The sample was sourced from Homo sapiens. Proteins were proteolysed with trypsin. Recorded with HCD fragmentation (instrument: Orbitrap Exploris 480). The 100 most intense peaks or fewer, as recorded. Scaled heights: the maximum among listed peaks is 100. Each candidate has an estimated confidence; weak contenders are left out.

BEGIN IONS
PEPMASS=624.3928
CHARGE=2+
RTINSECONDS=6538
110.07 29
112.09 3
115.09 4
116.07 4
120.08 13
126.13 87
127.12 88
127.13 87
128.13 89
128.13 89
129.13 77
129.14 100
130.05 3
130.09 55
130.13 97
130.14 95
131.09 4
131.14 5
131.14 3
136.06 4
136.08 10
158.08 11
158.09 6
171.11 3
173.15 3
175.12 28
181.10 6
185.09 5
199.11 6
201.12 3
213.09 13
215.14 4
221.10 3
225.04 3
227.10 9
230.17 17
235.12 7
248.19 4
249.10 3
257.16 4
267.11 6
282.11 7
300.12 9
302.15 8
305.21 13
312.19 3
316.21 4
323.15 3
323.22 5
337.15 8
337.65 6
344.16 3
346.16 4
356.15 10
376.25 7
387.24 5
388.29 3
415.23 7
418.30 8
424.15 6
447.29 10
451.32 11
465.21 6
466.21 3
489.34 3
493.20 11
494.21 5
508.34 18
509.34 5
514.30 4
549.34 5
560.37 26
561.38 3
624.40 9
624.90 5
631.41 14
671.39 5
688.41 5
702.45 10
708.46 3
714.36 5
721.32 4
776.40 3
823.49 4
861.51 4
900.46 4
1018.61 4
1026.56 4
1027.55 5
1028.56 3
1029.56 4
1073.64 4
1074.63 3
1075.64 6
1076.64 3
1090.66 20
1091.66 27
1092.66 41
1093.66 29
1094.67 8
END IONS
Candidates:
1. [+304.2071]-AALPFGLVR: secure, 98%
PTMs: a TMTpro tag on the N-terminus
Molecular formula: C53[13C]7H99N13[15N]2O13
Calculated mass: 1246.7722 Da
Mass error: -0.9 ppm
Share of listed intensity explained: 62%
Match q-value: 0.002
Protein match: Adhesion G protein-coupled receptor L2 (ADGRL2, O95490)
Protein positions: 29-37
Neutral mass: 1246.771 Da
Peaks accounted for: imm R-NH3 = 112.09, imm F = 120.08, tag reporter = 126.13, tag reporter = 127.12, tag reporter = 127.13, tag reporter = 128.13, tag reporter = 128.13, tag reporter = 129.13, tag reporter = 129.14, tag reporter = 130.13, tag reporter = 130.14, tag reporter = 131.14, tag reporter = 131.14, y1-NH3 = 158.09, y1 = 175.12, y2-NH3 = 257.16, whole tag = 305.21, b1 = 376.25, b2 = 447.29, b3 = 560.37, b3 M+1 = 561.38, precursor(2+) = 624.40, precursor(2+) M+1 = 624.90, y6-NH3 = 671.39, y6 = 688.41, b6 = 861.51